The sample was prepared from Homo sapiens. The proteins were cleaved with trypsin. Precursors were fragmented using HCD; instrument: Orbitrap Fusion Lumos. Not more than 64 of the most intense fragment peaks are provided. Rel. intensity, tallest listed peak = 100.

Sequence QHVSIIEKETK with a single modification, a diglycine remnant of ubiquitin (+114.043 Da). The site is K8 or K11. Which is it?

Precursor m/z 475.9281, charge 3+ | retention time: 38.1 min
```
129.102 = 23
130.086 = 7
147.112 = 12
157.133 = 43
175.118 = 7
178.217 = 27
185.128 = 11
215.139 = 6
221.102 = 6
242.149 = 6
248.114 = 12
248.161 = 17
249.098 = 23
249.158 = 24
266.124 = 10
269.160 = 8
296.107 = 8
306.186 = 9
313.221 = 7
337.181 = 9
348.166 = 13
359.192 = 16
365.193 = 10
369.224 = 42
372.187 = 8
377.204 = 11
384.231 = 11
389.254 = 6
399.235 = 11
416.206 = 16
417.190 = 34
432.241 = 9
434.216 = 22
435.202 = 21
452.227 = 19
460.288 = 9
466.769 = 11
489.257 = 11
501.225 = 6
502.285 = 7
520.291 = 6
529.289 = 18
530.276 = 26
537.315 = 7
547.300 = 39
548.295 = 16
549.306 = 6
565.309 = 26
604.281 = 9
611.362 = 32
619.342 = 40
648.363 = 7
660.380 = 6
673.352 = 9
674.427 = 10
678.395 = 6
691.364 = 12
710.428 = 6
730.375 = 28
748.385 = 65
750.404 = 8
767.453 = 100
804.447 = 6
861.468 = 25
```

When tested against y1+ at 147.112, y2+ at 248.161 and y3+ at 377.204, the placement at K8 holds and the placement at K11 does not. Modification site K8, peptide QHVSIIEK[+114.0429]ETK.

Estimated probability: 99%
Peak identities: y5+ = 748.385; y4+ = 619.342; b5-H2O+ = 547.300; y5-H2O+ = 730.375; b5+ = 565.309; y6+ = 861.468; b2-NH3+ = 249.098; y1-H2O+ = 129.102; b4-H2O+ = 434.216; b4-NH3+ = 435.202; b4+ = 452.227; y2+ = 248.161; y3-H2O+ = 359.192; b3-NH3+ = 348.166; y1+ = 147.112; b2-H2O+ = 248.114; y3+ = 377.204; b2+ = 266.124; b3+ = 365.193; y1-NH3+ = 130.086; a5+ = 537.315; b6-H2O+ = 660.380; b6+ = 678.395